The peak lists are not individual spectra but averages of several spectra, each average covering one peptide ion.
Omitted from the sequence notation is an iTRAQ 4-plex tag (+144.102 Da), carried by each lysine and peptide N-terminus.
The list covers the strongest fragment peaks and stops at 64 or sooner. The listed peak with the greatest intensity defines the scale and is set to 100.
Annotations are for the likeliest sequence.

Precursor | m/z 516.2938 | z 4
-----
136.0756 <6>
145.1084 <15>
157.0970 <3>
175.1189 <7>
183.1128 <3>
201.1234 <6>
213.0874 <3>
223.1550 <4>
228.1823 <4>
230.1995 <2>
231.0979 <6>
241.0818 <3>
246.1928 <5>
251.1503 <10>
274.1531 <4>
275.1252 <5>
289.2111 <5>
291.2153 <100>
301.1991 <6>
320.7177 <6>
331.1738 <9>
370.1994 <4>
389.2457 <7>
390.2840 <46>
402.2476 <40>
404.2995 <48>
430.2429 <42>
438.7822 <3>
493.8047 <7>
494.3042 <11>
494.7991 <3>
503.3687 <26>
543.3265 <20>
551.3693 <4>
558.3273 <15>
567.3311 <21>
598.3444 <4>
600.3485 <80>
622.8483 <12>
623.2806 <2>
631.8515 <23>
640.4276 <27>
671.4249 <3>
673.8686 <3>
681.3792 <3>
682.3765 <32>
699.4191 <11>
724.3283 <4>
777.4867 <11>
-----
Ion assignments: {"291.22": "y1", "390.28": "y2", "503.37": "y3", "640.43": "y4", "320.72": "y4++", "777.49": "y5", "389.25": "y5++", "438.78": "y6++", "567.33": "y8++", "631.85": "y9++", "682.38": "y10++", "274.15": "b1", "331.17": "b2", "430.24": "b3", "543.33": "b4", "600.35": "b5", "699.42": "b6", "558.33": "y8-H2O++", "622.85": "y9-H2O++", "673.87": "y10-NH3++", "402.25": "a3", "671.42": "a6", "157.10": "int. GV", "183.11": "int. VT-H2O", "201.12": "int. VT", "213.09": "int. TE-H2O", "223.16": "int. HI-CO", "231.10": "int. TE", "251.15": "int. HI", "275.13": "int. HH", "145.11": "tag ion"}
Plausible peptides:
* EGVIGVTEEQVHHIVK (firm)
Mods: only the fixed ones; Chemical formula: C86[13C]6H152N24[15N]2O27; Cleavages seen: 14 of 15

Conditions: Organism of origin: Plasmodium falciparum. The experiment used HCD for fragmentation.